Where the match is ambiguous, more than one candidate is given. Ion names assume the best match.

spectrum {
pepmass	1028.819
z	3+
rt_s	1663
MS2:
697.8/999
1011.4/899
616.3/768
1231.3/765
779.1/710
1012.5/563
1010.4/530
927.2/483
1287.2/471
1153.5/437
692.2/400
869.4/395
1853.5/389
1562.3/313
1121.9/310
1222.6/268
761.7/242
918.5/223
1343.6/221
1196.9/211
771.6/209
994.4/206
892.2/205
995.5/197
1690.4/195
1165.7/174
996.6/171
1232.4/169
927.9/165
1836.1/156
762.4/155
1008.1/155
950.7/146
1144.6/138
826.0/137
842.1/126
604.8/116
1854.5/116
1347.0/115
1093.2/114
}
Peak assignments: 692.2 y_6, 779.1 y_7 +S, 892.2 y_8 +L, 1231.3 y_11 +PNQ, 616.3 y_11(2+), 697.8 y_12(2+) +Y, 761.7 y_13(2+) +Q, 826.0 y_14(2+) +Q, 869.4 y_15(2+) +S, 950.7 y_16(2+) +Y, 1008.1 y_17(2+) +D, 1093.2 y_19(2+) +LG, 1121.9 y_20(2+) +G, 1165.7 y_21(2+) +S, 1222.6 y_22(2+) +N, 1287.2 y_23(2+) +E, 1343.6 y_24(2+) +L, 842.1 b_8, 1562.3 b_15, 1690.4 b_16 +Q, 1853.5 b_17 +Y, 927.2 b_17(2+), 1153.5 b_21(2+), 1196.9 b_22(2+) +S, 994.4 b_10-H2O, 918.5 b_17-H2O(2+), 1144.6 b_21-H2O(2+), 1232.4 y_11 isotope, 1854.5 b_17 isotope
What it could be: {"AQQALENSGLGDYSQQYPNQLSGGM[Oxidation]QQR": "high"}
PTMs: oxidation on M25; From protein: Quaternary amine transport ATP-binding protein (C8U37_11058, A0A2T5IK07); Observed mass: 3083.435 Da

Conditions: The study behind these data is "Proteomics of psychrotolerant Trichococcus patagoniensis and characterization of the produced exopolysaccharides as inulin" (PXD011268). Derived from Trichococcus patagoniensis. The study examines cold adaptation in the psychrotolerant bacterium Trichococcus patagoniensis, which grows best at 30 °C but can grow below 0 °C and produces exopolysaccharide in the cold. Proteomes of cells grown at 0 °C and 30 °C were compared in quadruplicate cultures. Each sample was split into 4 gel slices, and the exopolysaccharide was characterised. Experimental condition: strain: DSM 18806T; material: cells; treatment: growth at 0 °C; extract: French press lysate, in-gel tryptic digest; fraction: gel slice c. The peptides come from proteins digested with trypsin. Instrument: LTQ Orbitrap; fragmentation: CID. Fragment m/z values are accurate only to about 0.5.